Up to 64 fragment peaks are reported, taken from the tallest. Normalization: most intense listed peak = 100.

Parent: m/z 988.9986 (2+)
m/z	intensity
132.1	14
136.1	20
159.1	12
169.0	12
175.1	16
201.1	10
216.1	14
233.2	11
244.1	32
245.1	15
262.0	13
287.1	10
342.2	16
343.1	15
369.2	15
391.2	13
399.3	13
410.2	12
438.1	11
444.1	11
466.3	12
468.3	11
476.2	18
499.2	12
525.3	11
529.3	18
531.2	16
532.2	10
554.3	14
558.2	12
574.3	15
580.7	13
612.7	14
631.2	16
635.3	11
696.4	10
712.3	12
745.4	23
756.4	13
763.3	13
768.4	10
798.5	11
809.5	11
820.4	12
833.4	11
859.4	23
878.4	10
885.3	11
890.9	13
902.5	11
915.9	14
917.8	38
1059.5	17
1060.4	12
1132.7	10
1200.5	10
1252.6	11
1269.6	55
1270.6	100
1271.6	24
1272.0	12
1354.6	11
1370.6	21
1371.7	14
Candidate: GWYSLTPLWQGGEEVVR
Reliability: 0.90
Theoretical neutral mass: 1975.9792 Da
Precursor mass error: +1.7 ppm
Share of listed intensity explained: 28%
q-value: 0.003
Protein: Chorismate lyase (Tery_3700, Q10YB5)
Protein's organism: Trichodesmium erythraeum
Neutral mass: 1975.983 Da
Order not fixed by the main ion series: G1-W2, Y3-L5, P7-L8, W9-Q10, E13-V16
Assignments: 1269.6: y11; 244.1: b2; 745.4: y7; 1370.6: y12; 136.1: imm Y; 476.2: b4-H2O; 1059.5: y9; 175.1: y1; 631.2: y5; 216.1: a2; 1371.7: y12 isotope; 159.1: imm W; 1060.4: y9 isotope; 1252.6: y11-NH3; 635.3: y11^2+

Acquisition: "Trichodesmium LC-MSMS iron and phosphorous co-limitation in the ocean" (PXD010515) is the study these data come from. Sampled organism(s): Trichodesmium erythraeum IMS101. Experimental condition: strain: IMS101. Digestion protease: trypsin. The mass spectrometer used for acquisition was Orbitrap Fusion. Fragments were measured at unit resolution, so match them within 0.5 m/z.